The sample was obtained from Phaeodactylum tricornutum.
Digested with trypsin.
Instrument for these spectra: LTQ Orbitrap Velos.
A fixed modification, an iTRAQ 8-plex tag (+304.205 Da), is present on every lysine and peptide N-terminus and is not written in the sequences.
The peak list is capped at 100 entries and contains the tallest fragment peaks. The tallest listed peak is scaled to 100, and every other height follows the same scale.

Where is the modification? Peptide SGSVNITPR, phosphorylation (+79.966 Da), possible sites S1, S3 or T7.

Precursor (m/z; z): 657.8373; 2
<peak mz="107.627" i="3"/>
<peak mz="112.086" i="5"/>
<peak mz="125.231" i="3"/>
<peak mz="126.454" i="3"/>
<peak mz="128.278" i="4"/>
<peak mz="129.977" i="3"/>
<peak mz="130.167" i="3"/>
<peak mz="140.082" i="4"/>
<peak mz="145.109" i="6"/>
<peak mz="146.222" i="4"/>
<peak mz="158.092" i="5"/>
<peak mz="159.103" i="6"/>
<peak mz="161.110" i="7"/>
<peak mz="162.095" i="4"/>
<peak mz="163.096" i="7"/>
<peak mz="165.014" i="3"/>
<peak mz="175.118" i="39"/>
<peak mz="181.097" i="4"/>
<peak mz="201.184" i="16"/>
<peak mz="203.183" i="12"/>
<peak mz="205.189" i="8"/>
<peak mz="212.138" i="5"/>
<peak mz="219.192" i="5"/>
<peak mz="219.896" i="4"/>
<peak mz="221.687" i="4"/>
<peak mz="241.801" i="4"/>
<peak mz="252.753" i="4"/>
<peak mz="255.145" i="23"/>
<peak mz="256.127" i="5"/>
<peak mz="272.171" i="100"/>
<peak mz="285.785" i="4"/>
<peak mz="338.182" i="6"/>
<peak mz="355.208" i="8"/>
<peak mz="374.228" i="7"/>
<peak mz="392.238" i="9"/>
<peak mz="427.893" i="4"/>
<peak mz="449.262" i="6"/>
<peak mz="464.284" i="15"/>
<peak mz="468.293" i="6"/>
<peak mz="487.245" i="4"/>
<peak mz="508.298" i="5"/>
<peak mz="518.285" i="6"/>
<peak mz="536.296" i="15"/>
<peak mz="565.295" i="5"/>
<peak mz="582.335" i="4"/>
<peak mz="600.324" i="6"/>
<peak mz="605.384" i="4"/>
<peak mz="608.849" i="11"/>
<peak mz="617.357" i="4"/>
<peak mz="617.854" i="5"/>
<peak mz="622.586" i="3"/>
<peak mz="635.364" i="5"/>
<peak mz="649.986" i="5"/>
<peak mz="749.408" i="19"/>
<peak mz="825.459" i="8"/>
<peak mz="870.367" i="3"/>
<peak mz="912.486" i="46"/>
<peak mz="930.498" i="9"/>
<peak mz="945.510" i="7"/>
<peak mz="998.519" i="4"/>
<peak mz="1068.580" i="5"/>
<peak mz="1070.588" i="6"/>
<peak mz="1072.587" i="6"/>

It sits on T7: SGSVNIT(ph)PR. The observation of b3 at 536.296, b4 at 635.364 and b5 at 749.408 is consistent with T7 and inconsistent with S3. Putting the modification on T7 matches b2 at 449.262, b3 at 536.296 and b5 at 749.408; putting it on S1 does not.

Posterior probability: 99%
Annotated peaks:
m/z 272.171: y2
m/z 175.118: y1
m/z 255.145: y2-NH3
m/z 749.408: b5
m/z 536.296: b3
m/z 608.849: precursor-H3PO4²⁺
m/z 825.459: y8-H3PO4
m/z 355.208: y3-H3PO4
m/z 518.285: b3-H2O
m/z 449.262: b2
m/z 468.293: y4-H3PO4
m/z 158.092: y1-NH3
m/z 508.298: a3
m/z 635.364: b4
m/z 112.086: imm. R-NH3
m/z 617.357: b4-H2O
m/z 582.335: y5-H3PO4